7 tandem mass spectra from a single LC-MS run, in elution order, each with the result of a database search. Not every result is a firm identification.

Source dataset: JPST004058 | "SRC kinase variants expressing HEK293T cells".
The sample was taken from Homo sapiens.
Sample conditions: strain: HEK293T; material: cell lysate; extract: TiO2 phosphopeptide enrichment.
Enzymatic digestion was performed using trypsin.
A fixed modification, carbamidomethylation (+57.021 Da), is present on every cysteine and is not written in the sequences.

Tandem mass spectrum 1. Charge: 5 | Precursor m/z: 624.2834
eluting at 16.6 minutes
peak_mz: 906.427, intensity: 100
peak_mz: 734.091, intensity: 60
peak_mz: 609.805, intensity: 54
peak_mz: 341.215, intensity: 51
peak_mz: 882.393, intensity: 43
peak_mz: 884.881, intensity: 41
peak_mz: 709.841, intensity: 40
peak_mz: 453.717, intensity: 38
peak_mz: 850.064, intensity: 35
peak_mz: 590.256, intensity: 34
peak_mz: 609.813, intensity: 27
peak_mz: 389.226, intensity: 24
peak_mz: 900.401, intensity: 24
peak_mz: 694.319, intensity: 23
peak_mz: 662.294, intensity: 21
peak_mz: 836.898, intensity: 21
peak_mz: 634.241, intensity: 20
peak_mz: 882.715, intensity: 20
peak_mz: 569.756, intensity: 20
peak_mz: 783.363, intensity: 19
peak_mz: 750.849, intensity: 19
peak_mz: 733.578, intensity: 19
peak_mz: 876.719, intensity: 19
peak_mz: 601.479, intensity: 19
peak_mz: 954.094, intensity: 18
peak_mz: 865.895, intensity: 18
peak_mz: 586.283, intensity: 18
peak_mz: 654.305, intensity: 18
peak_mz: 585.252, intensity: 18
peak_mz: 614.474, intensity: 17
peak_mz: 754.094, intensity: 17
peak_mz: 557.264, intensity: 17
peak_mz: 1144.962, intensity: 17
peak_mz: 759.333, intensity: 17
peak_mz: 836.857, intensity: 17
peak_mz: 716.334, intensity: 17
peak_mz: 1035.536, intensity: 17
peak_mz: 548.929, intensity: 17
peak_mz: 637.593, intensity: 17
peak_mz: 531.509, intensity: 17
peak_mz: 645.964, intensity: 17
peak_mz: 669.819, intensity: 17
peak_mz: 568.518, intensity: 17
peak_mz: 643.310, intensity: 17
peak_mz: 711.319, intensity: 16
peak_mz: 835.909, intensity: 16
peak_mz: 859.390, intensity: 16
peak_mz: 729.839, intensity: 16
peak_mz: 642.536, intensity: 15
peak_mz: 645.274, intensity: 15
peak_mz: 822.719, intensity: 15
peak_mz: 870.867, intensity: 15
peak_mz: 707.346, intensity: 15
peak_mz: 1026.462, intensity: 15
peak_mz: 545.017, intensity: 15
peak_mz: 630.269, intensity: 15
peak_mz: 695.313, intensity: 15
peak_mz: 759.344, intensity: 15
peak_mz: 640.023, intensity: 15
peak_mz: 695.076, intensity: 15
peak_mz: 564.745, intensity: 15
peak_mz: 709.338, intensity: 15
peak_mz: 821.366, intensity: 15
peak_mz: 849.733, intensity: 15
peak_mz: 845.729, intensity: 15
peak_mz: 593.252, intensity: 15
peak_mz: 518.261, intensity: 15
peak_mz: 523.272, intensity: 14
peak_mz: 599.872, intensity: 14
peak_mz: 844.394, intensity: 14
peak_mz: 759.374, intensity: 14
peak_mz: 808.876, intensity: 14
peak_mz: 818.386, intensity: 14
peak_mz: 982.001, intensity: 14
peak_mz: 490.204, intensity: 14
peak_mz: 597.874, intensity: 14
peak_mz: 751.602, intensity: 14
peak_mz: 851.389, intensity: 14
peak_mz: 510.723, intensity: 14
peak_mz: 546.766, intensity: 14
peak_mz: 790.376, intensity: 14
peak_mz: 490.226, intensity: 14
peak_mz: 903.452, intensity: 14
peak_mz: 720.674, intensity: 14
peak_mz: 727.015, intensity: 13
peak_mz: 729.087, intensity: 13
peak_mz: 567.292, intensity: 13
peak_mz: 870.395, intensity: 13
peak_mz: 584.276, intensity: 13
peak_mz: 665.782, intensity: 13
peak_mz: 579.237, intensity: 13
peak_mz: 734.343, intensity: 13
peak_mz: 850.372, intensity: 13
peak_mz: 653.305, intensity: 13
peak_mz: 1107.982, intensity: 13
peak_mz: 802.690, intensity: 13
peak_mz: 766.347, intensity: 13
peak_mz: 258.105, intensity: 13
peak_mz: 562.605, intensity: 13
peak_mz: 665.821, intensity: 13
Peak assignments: b3 = 258.105 | y3 = 341.215 | y8++ = 453.717 | y17+++ = 590.256 | y11++ = 609.813 | y26+++ = 882.393 | y17++ = 884.881 | b10 = 900.401 | y8 = 906.427 | y28+++ = 954.094
Proposed peptides:
1. DAASKPSGEGSFSKPGDGGS(ph)PSKPSDHEPPK | 0.50
Precursor neutral mass: 3116.381 Da

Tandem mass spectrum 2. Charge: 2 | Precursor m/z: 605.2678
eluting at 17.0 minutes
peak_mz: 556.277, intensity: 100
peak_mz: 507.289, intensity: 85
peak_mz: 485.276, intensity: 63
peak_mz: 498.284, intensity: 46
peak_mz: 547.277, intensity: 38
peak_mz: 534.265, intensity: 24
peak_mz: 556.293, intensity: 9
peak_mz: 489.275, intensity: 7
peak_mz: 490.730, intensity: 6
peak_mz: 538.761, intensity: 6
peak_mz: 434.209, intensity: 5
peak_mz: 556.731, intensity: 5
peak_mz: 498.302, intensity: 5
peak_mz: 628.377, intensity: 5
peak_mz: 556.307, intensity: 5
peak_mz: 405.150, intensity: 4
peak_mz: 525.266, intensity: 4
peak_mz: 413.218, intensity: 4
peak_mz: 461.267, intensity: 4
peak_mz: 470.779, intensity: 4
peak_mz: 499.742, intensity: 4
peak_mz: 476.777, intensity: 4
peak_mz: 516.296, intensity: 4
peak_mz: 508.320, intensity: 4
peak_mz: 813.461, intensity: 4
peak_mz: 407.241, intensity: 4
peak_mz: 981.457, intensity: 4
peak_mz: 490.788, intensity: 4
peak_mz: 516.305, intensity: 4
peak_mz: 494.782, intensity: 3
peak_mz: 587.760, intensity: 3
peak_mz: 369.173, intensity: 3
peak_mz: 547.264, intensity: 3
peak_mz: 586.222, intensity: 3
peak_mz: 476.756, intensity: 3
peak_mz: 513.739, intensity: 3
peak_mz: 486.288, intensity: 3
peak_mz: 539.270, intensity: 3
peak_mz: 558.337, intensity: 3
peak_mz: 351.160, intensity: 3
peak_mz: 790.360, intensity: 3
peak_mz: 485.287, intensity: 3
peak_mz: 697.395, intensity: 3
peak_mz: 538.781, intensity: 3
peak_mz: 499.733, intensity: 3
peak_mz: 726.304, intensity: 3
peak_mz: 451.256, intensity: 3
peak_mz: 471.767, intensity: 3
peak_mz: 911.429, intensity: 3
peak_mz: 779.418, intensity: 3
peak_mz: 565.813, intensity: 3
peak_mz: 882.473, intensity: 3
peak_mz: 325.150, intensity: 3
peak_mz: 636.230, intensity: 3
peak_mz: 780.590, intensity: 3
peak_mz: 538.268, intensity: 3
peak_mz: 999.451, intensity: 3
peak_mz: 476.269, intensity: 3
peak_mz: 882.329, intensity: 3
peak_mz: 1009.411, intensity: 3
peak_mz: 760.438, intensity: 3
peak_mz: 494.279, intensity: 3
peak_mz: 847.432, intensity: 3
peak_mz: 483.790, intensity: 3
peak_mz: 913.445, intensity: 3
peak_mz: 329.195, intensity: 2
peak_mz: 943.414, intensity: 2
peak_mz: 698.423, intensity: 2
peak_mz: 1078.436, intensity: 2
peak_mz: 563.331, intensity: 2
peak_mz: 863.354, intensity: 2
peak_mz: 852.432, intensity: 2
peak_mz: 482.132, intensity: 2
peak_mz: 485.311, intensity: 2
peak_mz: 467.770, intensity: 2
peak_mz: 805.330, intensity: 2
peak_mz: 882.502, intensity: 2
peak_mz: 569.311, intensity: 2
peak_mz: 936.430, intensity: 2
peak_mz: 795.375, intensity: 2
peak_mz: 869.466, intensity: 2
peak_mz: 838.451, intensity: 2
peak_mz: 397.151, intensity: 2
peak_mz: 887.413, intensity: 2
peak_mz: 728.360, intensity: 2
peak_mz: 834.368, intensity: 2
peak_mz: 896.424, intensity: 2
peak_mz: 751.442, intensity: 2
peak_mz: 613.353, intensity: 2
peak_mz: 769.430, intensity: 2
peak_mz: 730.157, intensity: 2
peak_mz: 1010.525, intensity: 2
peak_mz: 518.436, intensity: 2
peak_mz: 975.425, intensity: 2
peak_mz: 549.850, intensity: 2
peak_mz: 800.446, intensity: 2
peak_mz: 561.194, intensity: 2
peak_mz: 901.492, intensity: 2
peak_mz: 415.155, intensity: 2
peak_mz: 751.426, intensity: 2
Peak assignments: y3-H2O = 397.151 | y6++ = 405.150 | y3 = 415.155 | y9-H3PO4++ = 499.733 | p-H3PO4++ = 556.277 | b6 = 628.377 | b7-H3PO4 = 697.395 | b7 = 795.375 | b8 = 896.424 | y8-H3PO4 = 911.429 | y8 = 1009.411 | y9-H2O = 1078.436
Proposed peptides:
1. LSSLRAS(ph)TS(ph)K | 0.85
Matched intensity: 20%
Backbone bonds with an ion: 5 of 9
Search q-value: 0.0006
Protein match: Small ribosomal subunit protein eS6 (RPS6, P62753)
Protein positions: 234-243
Precursor neutral mass: 1208.521 Da

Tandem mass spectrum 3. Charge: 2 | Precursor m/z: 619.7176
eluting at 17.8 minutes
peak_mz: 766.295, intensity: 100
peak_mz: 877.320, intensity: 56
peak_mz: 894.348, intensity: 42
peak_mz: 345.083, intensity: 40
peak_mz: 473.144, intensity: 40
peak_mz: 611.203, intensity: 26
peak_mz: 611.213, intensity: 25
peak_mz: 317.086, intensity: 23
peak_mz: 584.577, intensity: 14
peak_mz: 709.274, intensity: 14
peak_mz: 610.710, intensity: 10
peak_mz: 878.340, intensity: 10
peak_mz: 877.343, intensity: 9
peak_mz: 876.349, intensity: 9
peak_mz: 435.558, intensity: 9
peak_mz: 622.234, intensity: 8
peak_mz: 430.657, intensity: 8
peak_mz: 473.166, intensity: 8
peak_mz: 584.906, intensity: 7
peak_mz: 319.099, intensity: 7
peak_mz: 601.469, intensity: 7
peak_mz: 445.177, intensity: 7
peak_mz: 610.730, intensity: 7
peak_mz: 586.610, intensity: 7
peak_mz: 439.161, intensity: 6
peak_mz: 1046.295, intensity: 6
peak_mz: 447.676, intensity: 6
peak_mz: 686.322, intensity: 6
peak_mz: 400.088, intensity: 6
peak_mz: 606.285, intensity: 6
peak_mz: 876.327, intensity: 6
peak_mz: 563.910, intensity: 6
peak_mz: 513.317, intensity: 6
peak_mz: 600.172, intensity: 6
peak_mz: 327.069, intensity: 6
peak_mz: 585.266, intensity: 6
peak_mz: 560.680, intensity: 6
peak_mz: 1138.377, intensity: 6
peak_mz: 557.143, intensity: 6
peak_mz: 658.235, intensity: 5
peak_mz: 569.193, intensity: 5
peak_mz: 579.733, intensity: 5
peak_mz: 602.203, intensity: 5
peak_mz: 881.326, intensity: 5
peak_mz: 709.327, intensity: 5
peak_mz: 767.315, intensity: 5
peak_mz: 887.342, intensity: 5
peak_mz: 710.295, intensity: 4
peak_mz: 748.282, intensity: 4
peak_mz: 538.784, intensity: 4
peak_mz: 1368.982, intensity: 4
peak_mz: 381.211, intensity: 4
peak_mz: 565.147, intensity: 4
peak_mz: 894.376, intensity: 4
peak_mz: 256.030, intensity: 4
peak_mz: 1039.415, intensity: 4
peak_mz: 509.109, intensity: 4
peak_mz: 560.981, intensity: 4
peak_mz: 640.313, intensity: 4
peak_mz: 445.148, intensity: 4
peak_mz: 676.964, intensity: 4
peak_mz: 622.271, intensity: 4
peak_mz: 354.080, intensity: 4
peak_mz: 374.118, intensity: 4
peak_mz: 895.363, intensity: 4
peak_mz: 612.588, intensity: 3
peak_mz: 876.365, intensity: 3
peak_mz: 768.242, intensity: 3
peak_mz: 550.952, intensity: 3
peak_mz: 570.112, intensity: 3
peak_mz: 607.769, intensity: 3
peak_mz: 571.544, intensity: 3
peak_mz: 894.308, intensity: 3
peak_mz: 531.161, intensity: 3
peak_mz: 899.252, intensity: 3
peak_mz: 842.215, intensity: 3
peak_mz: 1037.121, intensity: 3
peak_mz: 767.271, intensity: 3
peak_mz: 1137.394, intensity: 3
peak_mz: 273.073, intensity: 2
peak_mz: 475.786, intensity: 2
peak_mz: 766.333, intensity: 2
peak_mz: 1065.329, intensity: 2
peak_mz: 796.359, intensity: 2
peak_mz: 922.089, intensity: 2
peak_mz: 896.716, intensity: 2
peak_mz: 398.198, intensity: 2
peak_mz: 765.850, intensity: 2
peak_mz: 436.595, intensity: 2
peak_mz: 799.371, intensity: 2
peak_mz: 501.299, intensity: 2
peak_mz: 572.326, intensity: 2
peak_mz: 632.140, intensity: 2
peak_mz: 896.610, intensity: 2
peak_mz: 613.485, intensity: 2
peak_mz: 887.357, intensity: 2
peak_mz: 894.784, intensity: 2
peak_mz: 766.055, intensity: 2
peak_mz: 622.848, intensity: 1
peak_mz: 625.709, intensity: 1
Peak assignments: a2 = 317.086 | b2-H2O = 327.069 | b2 = 345.083 | y7-NH3++ = 439.161 | a3 = 445.148 | y7++ = 447.676 | b3 = 473.144 | y8-NH3++ = 560.680 | y8++ = 569.193 | b5-NH3 = 600.172 | p-H2O++ = 610.710 | p-NH3++ = 611.203 | y4 = 622.234 | y5 = 709.274 | y6-H2O = 748.282 | y6 = 766.295 | b6-H2O = 842.215 | y7-H2O = 876.349 | y7-NH3 = 877.320 | y7 = 894.348 | b7-H2O = 899.252 | b8-H2O = 1046.295 | y8 = 1137.394
Proposed peptides:
1. TY(ph)QGSY(ph)GFR | 0.99
Matched intensity: 55%
Backbone bonds with an ion: 5 of 8
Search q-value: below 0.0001
Protein match: Cellular tumor antigen p53 (TP53, P04637)
Protein positions: 102-110
Precursor neutral mass: 1237.421 Da

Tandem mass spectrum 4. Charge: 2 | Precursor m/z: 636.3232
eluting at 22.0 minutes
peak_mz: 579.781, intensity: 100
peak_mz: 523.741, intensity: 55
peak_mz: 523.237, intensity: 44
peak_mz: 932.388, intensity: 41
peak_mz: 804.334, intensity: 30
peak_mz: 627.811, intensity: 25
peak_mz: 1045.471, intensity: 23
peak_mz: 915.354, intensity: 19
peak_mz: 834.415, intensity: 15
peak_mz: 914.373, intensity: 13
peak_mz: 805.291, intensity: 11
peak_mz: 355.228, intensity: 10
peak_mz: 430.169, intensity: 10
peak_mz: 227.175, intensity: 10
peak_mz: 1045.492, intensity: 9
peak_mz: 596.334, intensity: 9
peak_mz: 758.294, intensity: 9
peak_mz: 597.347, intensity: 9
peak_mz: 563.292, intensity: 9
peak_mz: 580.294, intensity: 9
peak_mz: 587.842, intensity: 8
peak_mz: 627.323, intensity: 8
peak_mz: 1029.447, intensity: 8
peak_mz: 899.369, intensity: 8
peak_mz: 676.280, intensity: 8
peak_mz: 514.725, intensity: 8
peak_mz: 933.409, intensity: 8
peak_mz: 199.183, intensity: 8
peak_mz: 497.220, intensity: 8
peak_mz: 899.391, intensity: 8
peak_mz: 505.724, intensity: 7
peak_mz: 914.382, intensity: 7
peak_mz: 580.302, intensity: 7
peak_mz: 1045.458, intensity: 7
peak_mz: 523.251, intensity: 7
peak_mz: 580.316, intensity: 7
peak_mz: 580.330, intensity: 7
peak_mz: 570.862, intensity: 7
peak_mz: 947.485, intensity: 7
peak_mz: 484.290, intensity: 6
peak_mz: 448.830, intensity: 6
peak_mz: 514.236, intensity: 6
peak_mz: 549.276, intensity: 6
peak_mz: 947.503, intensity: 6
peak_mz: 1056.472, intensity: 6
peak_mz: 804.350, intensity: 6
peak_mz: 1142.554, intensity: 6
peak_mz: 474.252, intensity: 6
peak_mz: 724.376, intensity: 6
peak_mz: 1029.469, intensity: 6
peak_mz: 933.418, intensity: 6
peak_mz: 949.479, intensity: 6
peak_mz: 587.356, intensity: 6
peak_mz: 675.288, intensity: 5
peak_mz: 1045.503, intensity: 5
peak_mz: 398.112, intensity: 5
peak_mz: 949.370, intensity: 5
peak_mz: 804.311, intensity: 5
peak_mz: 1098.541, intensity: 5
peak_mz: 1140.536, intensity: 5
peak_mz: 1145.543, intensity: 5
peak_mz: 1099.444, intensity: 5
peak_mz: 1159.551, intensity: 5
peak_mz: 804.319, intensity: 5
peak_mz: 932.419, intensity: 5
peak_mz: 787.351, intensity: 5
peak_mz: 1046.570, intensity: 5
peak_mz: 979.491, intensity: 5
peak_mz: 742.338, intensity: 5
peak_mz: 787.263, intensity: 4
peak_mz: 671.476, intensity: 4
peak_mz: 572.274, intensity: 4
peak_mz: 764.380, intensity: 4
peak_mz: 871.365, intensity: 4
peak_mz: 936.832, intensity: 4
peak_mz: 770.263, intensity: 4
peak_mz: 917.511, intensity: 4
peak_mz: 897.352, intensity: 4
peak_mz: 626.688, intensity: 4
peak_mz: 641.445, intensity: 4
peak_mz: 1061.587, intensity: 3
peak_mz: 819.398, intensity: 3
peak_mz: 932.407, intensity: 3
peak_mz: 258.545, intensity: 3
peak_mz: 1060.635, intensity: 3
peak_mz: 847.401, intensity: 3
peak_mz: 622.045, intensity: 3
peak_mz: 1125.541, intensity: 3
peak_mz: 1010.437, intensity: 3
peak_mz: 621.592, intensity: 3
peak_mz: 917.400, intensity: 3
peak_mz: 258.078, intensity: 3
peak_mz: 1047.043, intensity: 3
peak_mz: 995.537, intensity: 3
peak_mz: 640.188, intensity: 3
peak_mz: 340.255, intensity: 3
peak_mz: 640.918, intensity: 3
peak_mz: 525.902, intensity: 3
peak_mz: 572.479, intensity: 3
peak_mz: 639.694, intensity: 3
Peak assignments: a2 = 199.183 | b2 = 227.175 | b3 = 340.255 | y7-H2O++ = 514.236 | y7-NH3++ = 514.725 | y7++ = 523.237 | y7++ isotope = 523.741 | y8++ = 579.781 | b5-NH3 = 580.330 | p-H2O++ = 627.323 | p-NH3++ = 627.811 | y4 = 675.288 | y5 = 804.334 | y6-H2O = 914.373 | y6-NH3 = 915.354 | y6 = 932.388 | y7 = 1045.471 | b8 = 1125.541 | y8-H2O = 1140.536
Proposed peptides:
1. ILIQERY(ph)EK | 0.99
Matched intensity: 48%
Backbone bonds with an ion: 6 of 8
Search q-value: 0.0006
Protein match: Splicing factor 3A subunit 1 (SF3A1, Q15459)
Protein positions: 308-316
Precursor neutral mass: 1270.632 Da

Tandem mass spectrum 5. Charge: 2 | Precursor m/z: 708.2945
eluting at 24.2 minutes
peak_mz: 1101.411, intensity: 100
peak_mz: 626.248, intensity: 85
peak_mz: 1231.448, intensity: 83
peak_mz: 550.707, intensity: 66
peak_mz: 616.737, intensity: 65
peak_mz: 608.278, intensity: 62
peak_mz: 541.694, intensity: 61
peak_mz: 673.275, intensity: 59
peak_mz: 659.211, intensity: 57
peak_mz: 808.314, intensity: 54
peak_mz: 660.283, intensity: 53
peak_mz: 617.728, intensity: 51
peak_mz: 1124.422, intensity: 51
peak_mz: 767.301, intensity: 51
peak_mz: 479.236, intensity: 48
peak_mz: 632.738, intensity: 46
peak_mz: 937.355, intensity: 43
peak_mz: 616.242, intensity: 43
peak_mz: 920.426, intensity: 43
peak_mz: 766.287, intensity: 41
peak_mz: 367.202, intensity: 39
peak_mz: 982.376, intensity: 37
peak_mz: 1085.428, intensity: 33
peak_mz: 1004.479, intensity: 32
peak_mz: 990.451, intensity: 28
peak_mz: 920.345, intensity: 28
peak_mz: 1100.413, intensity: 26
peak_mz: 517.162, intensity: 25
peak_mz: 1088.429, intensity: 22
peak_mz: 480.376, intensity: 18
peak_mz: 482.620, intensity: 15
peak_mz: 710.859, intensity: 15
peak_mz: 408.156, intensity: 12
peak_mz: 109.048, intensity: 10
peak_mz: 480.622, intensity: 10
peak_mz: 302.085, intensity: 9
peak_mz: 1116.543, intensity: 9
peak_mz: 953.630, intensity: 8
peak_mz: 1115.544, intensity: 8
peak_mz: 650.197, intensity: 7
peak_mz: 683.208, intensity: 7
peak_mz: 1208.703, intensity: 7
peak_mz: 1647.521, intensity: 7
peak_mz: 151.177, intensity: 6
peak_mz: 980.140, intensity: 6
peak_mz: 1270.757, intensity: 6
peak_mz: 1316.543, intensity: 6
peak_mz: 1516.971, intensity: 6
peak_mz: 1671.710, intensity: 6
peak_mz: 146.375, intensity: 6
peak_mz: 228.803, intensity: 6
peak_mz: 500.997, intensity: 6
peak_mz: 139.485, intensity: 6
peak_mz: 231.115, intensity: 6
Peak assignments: b4 = 479.236 | y8++ = 550.707 | b5 = 608.278 | y9++ = 616.242 | y6 = 808.314 | y7-NH3 = 920.345 | y7 = 937.355 | y8 = 1100.413 | y9 = 1231.448
Proposed peptides:
1. AIMYEETTY(ph)SK | 0.90
Matched intensity: 28%
Backbone bonds with an ion: 4 of 10
Protein match: DNA mismatch repair protein Msh6 (MSH6, P52701)
Protein positions: 842-852
Precursor neutral mass: 1414.574 Da

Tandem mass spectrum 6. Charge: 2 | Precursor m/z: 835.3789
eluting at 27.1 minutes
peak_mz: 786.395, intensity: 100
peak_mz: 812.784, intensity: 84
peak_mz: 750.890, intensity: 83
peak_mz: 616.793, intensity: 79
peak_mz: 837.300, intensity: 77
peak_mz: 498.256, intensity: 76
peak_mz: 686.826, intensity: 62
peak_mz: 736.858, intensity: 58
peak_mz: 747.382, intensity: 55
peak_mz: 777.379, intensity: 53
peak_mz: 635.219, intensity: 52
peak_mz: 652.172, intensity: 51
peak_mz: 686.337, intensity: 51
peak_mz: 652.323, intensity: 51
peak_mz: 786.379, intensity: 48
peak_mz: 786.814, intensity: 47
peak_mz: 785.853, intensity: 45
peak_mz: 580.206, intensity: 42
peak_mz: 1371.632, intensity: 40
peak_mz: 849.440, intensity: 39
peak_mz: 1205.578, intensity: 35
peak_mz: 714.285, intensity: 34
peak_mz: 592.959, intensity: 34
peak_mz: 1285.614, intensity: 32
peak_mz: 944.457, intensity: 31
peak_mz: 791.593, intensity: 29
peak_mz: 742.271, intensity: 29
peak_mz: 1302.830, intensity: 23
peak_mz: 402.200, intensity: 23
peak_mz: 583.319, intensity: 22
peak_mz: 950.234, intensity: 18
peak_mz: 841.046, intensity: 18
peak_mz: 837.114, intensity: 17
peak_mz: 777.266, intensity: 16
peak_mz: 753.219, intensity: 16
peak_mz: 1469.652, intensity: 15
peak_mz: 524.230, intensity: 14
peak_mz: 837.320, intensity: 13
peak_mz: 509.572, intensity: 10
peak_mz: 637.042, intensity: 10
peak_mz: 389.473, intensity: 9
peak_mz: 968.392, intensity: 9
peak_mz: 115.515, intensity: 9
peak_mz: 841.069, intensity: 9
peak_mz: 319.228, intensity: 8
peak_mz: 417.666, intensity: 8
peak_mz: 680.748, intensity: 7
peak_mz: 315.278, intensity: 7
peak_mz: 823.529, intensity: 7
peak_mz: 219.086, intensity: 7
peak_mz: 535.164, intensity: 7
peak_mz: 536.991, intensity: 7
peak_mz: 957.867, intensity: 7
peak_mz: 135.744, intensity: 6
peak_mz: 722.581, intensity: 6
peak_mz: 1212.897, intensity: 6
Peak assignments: b5 = 580.206 | y12-H3PO4++ = 686.337 | y6 = 747.382 | p-H3PO4++ = 786.395 | y10 = 1205.578 | y11-NH3 = 1285.614 | y12-H3PO4 = 1371.632 | y12 = 1469.652
Proposed peptides:
1. TVS(ph)PDEITTRPMDK | 0.55
2. T(ph)VSPDEITTRPMDK | 0.15
3. TVSPDEIT(ph)TRPMDK | 0.15
The fragments leave the site open.
Protein match: Outer kinetochore KNL1 complex subunit KNL1 (KNL1, Q8NG31)
Protein positions: 954-967
Precursor neutral mass: 1668.743 Da

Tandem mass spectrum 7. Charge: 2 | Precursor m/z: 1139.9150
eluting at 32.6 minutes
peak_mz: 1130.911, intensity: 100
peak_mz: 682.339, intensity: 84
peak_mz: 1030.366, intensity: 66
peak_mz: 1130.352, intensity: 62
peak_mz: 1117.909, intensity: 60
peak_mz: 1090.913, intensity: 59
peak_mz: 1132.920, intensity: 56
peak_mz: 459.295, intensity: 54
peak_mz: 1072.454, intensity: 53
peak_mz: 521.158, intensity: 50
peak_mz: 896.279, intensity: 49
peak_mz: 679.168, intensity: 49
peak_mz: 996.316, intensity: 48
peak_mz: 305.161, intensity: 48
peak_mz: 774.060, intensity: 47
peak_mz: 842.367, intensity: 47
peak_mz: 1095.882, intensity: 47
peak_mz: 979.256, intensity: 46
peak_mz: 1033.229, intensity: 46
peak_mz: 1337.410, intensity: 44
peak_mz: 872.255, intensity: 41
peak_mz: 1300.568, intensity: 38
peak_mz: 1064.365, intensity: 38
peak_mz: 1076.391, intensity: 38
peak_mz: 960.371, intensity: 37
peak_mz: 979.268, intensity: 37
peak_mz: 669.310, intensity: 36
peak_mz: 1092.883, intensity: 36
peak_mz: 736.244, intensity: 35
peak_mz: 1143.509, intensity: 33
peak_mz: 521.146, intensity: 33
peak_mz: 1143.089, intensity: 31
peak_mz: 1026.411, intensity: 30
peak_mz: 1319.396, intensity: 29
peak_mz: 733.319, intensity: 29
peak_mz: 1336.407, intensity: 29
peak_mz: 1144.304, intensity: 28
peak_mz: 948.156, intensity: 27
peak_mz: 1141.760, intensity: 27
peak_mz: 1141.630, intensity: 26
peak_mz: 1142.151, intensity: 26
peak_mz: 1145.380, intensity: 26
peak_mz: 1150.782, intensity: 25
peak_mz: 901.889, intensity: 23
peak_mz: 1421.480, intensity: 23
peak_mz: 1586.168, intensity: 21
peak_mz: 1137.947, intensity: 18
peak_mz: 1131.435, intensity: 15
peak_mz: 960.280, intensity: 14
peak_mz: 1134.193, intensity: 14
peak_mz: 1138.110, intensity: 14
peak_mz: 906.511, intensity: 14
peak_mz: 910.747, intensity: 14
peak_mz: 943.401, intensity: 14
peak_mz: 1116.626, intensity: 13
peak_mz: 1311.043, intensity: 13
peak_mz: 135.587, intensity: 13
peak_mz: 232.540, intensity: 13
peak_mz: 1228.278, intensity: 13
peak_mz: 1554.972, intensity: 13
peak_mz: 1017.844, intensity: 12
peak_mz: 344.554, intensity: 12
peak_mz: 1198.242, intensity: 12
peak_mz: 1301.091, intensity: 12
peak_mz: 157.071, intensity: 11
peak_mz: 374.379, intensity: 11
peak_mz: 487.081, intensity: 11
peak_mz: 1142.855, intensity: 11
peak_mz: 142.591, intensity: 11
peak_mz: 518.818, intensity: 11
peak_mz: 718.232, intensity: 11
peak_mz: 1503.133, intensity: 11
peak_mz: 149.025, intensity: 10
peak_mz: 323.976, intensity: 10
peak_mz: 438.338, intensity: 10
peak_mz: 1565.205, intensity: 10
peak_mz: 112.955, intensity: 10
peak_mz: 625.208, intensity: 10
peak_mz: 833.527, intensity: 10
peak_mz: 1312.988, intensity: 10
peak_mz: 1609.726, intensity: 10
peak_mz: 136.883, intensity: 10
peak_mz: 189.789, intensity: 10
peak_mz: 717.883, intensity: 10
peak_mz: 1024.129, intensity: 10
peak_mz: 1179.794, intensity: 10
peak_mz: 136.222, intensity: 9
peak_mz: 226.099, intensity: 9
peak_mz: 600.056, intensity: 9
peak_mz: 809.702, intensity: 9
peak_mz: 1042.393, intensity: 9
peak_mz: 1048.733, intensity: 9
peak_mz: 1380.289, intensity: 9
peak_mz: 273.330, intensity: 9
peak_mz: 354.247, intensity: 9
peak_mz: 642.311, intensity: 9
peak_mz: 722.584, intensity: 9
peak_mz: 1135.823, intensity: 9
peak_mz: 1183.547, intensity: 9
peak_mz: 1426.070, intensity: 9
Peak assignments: b4 = 521.146 | y5 = 682.339 | b6-H2O = 718.232 | b6 = 736.244 | y6 = 842.367 | y7 = 943.401 | b7 = 979.268 | y8 = 1072.454 | p-H3PO4++ = 1090.913 | p-H2O++ = 1130.911 | y10 = 1300.568 | b10-NH3 = 1319.396 | b10 = 1336.407 | b10 isotope = 1337.410
Proposed peptides:
1. CAECSQY(ph)LDETCTCFVR | 0.90
Matched intensity: 24%
Backbone bonds with an ion: 7 of 16
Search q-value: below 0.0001
Protein match: Insulin gene enhancer protein ISL-2 (ISL2, Q96A47)
Protein positions: 55-71
Precursor neutral mass: 2277.815 Da